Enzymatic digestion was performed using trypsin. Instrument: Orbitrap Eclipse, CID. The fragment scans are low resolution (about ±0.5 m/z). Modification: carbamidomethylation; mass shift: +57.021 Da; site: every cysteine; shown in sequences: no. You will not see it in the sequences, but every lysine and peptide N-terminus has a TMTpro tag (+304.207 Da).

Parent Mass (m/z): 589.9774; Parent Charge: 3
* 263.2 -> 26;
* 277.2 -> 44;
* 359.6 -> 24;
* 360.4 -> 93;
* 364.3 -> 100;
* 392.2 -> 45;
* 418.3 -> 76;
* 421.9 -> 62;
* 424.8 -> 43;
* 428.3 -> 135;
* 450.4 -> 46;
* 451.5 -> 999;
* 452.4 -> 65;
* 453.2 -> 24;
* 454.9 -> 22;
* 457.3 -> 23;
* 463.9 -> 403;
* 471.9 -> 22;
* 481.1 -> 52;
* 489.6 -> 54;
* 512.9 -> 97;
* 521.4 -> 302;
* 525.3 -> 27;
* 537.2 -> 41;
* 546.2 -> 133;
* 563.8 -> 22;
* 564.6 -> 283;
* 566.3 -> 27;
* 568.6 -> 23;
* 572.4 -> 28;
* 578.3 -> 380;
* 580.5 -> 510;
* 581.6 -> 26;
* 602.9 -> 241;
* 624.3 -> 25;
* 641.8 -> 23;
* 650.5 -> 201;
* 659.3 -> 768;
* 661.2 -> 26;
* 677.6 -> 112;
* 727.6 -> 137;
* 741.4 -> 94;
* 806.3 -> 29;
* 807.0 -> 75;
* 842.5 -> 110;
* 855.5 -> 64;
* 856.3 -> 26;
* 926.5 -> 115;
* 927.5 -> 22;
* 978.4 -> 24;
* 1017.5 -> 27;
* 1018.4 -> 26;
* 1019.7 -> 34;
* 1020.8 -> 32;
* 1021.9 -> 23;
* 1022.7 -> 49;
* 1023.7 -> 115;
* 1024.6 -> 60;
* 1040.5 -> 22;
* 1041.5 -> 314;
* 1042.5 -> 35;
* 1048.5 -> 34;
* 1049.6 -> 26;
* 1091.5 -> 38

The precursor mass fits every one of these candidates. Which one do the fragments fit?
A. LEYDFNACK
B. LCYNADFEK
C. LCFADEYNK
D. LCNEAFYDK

Candidate B, LCYNADFEK. Series b and y, matched ions: 3 for A, 13 for B, 5 for C and 4 for D.

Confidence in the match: firm, 99%
Assigned peaks: y1 = 451.5; y2 = 580.5; y3 = 727.6; y3²⁺ = 364.3; y4 = 842.5; y4²⁺ = 421.9; y5²⁺ = 457.3; b1 = 418.3; b2 = 578.3; b3 = 741.4; b4 = 855.5; b4²⁺ = 428.3; b5 = 926.5; b5²⁺ = 463.9; b6 = 1041.5; b6²⁺ = 521.4; b8²⁺ = 659.3; b6-H2O = 1023.7; b8-H2O²⁺ = 650.5; y1 M+1 = 452.4; y2 M+1 = 581.6; b4 M+1 = 856.3; b5 M+1 = 927.5; b6-H2O M+1 = 1024.6; b6 M+1 = 1042.5